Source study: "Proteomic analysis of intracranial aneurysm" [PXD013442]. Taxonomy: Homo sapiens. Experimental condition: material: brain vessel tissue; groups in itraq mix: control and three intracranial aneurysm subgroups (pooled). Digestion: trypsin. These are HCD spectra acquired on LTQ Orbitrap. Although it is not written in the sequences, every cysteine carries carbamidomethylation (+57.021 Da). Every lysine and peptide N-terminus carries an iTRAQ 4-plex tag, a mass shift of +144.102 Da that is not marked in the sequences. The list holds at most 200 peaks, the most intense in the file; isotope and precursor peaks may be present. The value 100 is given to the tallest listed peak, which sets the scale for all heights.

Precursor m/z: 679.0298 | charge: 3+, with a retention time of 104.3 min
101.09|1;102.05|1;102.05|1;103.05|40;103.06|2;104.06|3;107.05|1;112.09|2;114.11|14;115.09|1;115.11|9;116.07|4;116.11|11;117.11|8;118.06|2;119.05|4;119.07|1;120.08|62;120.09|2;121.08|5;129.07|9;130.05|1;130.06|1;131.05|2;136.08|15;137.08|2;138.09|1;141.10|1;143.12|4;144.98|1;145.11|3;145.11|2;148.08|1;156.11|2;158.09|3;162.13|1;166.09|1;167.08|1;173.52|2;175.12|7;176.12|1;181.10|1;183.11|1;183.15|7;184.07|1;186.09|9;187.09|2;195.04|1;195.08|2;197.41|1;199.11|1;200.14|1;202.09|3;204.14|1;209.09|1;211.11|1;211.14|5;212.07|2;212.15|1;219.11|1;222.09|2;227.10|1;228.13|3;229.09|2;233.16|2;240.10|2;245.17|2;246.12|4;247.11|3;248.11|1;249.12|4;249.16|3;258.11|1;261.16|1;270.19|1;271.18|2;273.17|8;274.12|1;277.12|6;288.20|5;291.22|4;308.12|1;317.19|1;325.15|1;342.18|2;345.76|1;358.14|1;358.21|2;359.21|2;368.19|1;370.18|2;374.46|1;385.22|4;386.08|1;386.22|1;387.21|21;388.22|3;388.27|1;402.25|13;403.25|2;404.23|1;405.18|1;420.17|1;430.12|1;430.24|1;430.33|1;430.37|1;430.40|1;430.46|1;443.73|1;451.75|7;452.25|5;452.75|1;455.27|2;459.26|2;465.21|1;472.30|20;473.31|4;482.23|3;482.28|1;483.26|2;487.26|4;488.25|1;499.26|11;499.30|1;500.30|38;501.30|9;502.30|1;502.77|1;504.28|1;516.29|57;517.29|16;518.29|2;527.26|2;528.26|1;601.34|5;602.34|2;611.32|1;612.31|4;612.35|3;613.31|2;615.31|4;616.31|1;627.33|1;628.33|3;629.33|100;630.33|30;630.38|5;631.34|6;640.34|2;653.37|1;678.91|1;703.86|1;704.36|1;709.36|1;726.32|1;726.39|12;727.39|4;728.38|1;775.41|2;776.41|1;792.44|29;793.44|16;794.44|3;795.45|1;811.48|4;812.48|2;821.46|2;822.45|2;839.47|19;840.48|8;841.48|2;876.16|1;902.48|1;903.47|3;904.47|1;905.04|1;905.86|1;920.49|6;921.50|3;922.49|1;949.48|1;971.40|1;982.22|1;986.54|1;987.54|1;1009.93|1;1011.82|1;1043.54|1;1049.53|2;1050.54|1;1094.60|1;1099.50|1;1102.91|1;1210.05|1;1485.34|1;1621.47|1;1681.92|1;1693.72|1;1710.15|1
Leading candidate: QNLEPLFEQYINNLR - 99%
Modifications: only the fixed ones
Mass error: +1.0 ppm
Intensity explained: 60%
Backbone bonds with an ion: 12 of 14
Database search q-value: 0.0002
Peak assignments: immonium E at 102.05, immonium R-NH3 at 112.09, reporter ion at 114.11, reporter ion at 115.11, reporter ion at 116.11, reporter ion at 117.11, immonium F at 120.08, immonium F isotope at 121.08, immonium Y at 136.08, immonium Y isotope at 137.08, cleaved tag at 145.11, y1-NH3 at 158.09, y1 at 175.12, y1 isotope at 176.12, PL-CO internal at 183.15, EP-CO internal at 199.11, NL-CO internal at 200.14, EP-H2O internal at 209.09, PL internal at 211.14, PL internal isotope at 212.15, EP internal at 227.10, NL internal at 228.13, NN internal at 229.09, LF-CO internal at 233.16, EQ-H2O internal at 240.10, a1 at 245.17, FE-CO internal at 249.12, EQ internal at 258.11, LF internal at 261.16, y2-H2O at 270.19, y2-NH3 at 271.18, b1 at 273.17, FE internal at 277.12, y2 at 288.20, INN internal at 342.18, PLF internal at 358.21, b2-NH3 at 370.18, y3-NH3 at 385.22, y3-NH3 isotope at 386.22, b2 at 387.21, b2 isotope at 388.22, y3 at 402.25, y3 isotope at 403.25, FEQ internal at 405.18, a3 at 472.30, a3 isotope at 473.31, b3-NH3 at 483.26, EPLF internal at 487.26, EPLF internal isotope at 488.25, y4-NH3 at 499.26, b3 at 500.30, b3 isotope at 501.30, b3 2nd isotope at 502.30, y4 at 516.29, y4 isotope at 517.29, y4 2nd isotope at 518.29, b4-H2O at 611.32, b4-NH3 at 612.31, y5-NH3 at 612.35, b4-NH3 isotope at 613.31, PLFEQ internal at 615.31, PLFEQ internal isotope at 616.31, b5-NH3 at 709.36, b5 at 726.39, b5 isotope at 727.39, y6-NH3 at 775.41, y6-NH3 isotope at 776.41, y6 at 792.44, y6 isotope at 793.44, y6 2nd isotope at 794.44, y6 3rd isotope at 795.45, a6 at 811.48, a6 isotope at 812.48, b6-H2O at 821.46, b6-NH3 at 822.45, b6 at 839.47, b6 isotope at 840.48, b6 2nd isotope at 841.48, y7-NH3 at 903.47, y7-NH3 isotope at 904.47, y7 at 920.49, y7 isotope at 921.50, b7 at 986.54, b7 isotope at 987.54